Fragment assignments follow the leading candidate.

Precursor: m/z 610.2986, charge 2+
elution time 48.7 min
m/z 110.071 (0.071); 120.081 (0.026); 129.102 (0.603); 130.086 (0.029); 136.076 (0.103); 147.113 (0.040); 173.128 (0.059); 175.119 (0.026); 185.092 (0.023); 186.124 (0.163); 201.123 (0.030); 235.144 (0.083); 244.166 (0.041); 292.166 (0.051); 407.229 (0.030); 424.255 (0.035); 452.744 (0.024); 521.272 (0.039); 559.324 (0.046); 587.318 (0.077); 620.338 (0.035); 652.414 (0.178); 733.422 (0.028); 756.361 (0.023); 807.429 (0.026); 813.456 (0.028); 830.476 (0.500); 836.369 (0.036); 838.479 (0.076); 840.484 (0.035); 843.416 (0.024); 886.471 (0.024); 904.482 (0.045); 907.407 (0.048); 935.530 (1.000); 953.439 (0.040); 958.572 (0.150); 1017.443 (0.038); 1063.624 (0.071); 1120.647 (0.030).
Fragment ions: y1 +R (175.119), y6 (836.369), y7 +A (907.407), y7-CH4SO (843.416), y8-H2O (1017.443)
Best hit: IAQAAQEM(+15.99)WR
ID confidence: good, 90%
Lower-ranked matches: none in contention
Modifications: oxidation on M8 | Elemental formula: C52H82N16O16S | Precursor error: +0.9 ppm | Explained intensity: 4% | Measured neutral mass: 1218.583 Da

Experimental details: Proteolytic enzyme: trypsin. The instrument in this experiment was Orbitrap Exploris 480.